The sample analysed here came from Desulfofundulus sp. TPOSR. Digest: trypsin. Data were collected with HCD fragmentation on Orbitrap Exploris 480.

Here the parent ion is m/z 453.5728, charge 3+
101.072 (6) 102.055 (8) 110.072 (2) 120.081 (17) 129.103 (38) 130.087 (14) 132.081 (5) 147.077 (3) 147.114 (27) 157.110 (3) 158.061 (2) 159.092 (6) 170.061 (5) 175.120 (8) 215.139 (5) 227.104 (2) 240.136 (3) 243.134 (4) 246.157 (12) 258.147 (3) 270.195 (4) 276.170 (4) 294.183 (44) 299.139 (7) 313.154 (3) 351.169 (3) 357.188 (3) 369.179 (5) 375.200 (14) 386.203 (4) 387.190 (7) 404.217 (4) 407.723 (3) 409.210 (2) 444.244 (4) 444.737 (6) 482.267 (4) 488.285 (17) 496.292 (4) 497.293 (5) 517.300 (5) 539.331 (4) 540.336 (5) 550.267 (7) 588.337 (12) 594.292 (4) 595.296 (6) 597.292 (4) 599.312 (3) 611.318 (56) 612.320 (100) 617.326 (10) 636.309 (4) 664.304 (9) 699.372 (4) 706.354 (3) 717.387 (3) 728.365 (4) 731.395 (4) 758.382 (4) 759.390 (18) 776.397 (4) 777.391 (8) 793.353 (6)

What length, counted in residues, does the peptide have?
Residue count: 11.

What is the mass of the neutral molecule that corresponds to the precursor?
1357.697 Da; that is (m/z − 1.00728) times 3.

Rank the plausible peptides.
* WKTEPEAIQEK | near certain, 99%

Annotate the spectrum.
y1+ 147.114
y3+ 404.217
y4+ 517.300
y5+ 588.337
y6+ 717.387
y7++ 407.723
y1-H2O+ 129.103
y1-NH3+ 130.087
y2-H2O+ 258.147
y3-H2O+ 386.203
y3-NH3+ 387.190
y6-H2O+ 699.372
b5-NH3++ 313.154
immonium Q 101.072
immonium E 102.055
immonium W 159.092

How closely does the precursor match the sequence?
Error +6.5 ppm vs. calculated m/z 453.5699.

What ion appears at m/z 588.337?
The peak at m/z 588.337 is the ion y5+, which here means the last 5 residues (AIQEK), charge 1+.

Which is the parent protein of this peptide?
Ferredoxin (SAMN02745219_02238, A0A1M6I7X9, Desulfofundulus thermosubterraneus), residues 245 to 255.

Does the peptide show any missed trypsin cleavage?
Yes, 1; the enzyme did not cut after K2.